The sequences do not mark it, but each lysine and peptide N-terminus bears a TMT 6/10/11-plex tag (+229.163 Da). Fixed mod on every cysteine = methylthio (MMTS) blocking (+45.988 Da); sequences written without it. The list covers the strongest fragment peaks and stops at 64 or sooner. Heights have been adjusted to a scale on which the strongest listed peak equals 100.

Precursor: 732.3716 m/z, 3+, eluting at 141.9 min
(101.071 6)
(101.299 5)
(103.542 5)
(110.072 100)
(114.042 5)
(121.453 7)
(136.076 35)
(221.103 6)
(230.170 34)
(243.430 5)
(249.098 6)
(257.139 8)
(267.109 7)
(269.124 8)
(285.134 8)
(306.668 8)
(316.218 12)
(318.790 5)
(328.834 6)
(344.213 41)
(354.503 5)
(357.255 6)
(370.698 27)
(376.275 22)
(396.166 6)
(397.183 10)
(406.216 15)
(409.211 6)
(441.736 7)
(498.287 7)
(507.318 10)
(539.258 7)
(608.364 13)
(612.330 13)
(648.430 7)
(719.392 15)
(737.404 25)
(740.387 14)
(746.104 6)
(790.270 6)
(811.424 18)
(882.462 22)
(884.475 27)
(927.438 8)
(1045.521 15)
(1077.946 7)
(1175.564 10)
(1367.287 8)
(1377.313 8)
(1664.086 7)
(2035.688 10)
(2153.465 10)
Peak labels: 376.275 [y1 +K], 507.318 [y2 +M], 608.364 [y3 +T], 737.404 [y4 +E], 884.475 [y5 +F], 344.213 [b1 +N], 498.287 [b3 +PG], 612.330 [b4 +N], 740.387 [b5 +Q], 811.424 [b6 +A], 882.462 [b7 +A], 1045.521 [b8 +Y], 719.392 [y4-H2O], 316.218 [a1], 249.098 [internal EH-H2O], 257.139 [internal HF-CO], 267.109 [internal EH], 269.124 [internal PGN], 285.134 [internal HF], 397.183 [internal PGNQ], 539.258 [internal PGNQAA], 101.071 [immonium Q], 110.072 [immonium H], 136.076 [immonium Y], 230.170 [whole tag]
Best hit: NPGNQAAYEHFETMK
Match confidence: near certain
Formula: C91[13C]8H149N23[15N]2O29S; Mass error: +2.1 ppm; Share of listed intensity explained: 69%; Bonds covered: 12 of 14; Protein match: Vinculin (VCL, A0A5F9D1N8); Protein positions: 773-787; Protein's organism: Oryctolagus cuniculus; Measured neutral mass: 2194.093 Da

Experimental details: This sample is of Oryctolagus cuniculus origin. Experimental condition: strain: New Zealand White; material: left ventricular myocardium; tmt channels: daunorubicin-treated and saline control, 3 animals each. Enzyme used for proteolysis: trypsin. The mass spectrometer used was Q Exactive, with HCD as the fragmentation method.